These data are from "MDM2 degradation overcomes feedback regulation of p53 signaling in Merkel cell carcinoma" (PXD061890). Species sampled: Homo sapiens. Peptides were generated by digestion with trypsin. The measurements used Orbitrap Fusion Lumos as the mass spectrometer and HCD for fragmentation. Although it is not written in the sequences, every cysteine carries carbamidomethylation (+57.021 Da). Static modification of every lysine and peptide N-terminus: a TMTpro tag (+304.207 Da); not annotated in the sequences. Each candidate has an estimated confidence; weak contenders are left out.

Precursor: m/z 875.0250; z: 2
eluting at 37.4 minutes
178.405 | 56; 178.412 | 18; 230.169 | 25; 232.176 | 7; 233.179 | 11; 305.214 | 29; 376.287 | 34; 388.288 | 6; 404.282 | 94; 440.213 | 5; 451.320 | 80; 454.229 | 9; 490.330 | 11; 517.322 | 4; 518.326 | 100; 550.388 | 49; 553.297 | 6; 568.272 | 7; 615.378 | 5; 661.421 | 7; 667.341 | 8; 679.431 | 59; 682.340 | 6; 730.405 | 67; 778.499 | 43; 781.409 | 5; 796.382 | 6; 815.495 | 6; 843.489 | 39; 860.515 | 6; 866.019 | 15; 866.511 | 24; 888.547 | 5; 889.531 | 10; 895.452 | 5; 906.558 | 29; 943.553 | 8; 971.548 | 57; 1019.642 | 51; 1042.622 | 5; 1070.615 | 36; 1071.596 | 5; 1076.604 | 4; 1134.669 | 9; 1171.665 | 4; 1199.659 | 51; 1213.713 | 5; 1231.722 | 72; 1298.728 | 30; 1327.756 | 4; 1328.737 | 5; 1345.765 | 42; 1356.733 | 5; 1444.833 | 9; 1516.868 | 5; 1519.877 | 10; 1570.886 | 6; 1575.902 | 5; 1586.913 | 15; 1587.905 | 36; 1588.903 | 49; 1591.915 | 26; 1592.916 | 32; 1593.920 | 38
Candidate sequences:
- VNPDLQVEVK (99%)
PTMs: only the fixed ones | Theoretical neutral mass: 1748.0329 Da | Precursor error: +1.4 ppm | Matched intensity: 73% | Cleavages seen: 9 of 9 | Protein: Zinc finger RNA-binding protein (ZFR, Q96KR1) | Residues: 614-623 | Precursor neutral mass: 1748.035 Da
Assignments: 451.320 [y1] | 550.388 [y2] | 679.431 [y3] | 778.499 [y4] | 906.558 [y5] | 1019.642 [y6] | 1134.669 [y7] | 1231.722 [y8] | 1345.765 [y9] | 404.282 [b1] | 518.326 [b2] | 615.378 [b3] | 730.405 [b4] | 843.489 [b5] | 971.548 [b6] | 1070.615 [b7] | 1199.659 [b8] | 1298.728 [b9] | 661.421 [y3-H2O] | 888.547 [y5-H2O] | 889.531 [y5-NH3] | 1213.713 [y8-H2O] | 1327.756 [y9-H2O] | 1328.737 [y9-NH3] | 376.287 [a1] | 490.330 [a2] | 815.495 [a5] | 943.553 [a6] | 1042.622 [a7] | 1171.665 [a8] | 866.019 [precursor-H2O^2] | 866.511 [precursor-NH3^2] | 440.213 [int NPDL] | 454.229 [int PDLQ] | 553.297 [int PDLQV] | 682.340 [int PDLQVE] | 305.214 [whole tag]